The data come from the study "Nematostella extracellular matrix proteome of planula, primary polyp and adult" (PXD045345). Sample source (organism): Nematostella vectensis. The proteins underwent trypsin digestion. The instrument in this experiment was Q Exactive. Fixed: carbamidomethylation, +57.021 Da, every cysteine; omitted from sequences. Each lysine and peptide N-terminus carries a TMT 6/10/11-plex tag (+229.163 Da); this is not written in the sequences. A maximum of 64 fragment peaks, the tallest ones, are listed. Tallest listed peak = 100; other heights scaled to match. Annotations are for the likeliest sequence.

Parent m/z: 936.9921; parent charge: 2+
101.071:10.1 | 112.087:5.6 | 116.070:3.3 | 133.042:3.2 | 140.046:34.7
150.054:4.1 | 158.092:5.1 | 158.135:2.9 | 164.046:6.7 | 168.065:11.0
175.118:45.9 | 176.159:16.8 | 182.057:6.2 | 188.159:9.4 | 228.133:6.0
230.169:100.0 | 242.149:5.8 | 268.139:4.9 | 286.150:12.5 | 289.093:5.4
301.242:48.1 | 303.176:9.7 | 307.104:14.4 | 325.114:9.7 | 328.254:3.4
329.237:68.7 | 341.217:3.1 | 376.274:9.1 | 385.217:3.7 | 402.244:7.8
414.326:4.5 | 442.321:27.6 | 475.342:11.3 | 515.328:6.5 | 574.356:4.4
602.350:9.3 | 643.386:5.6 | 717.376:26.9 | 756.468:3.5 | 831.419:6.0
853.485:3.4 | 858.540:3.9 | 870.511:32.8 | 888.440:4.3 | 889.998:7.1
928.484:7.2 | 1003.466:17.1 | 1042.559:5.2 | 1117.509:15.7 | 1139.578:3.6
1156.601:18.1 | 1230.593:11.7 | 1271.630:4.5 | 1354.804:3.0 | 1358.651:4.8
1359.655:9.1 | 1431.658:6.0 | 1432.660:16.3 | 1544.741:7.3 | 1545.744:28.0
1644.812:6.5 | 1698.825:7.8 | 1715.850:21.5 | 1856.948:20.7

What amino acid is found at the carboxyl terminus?
Residue: arginine (R).

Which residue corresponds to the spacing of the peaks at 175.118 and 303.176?
It works out to 128.058, which fits glutamine (Q) (residue mass 128.059).

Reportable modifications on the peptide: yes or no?
Nope.

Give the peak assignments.
175.118 -> y1 +R, 303.176 -> y2 +Q, 402.244 -> y3 +V, 515.328 -> y4 +L, 643.386 -> y5 +Q, 756.468 -> y6 +I, 870.511 -> y7 +N, 1042.559 -> y9 +GD, 1156.601 -> y10 +N, 1271.630 -> y11 +D, 1431.658 -> y12 +C, 1544.741 -> y13 +L, 329.237 -> b1 +V, 442.321 -> b2 +L, 602.350 -> b3 +C, 717.376 -> b4 +D, 831.419 -> b5 +N, 888.440 -> b6 +G, 1003.466 -> b7 +D, 1117.509 -> b8 +N, 1230.593 -> b9 +I, 1358.651 -> b10 +Q, 158.092 -> y1-NH3, 286.150 -> y2-NH3, 385.217 -> y3-NH3, 853.485 -> y7-NH3, 1139.578 -> y10-NH3, 301.242 -> a1, 414.326 -> a2, 574.356 -> a3, 928.484 -> p-NH3++, 228.133 -> int(NI), 242.149 -> int(IQ), 341.217 -> int(QLV), 101.071 -> immonium Q, 112.087 -> immonium R-NH3, 133.042 -> immonium C(cam), 230.169 -> intact tag

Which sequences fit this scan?
VLCDNGDNIQLVQR - very high, 99%

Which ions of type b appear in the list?
b1, b2, b3, b4, b5, b6, b7, b8, b9 and b10.

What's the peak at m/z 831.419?
That's b5 at m/z 831.419, in other words the first 5 residues (VLCDN), charge 1+.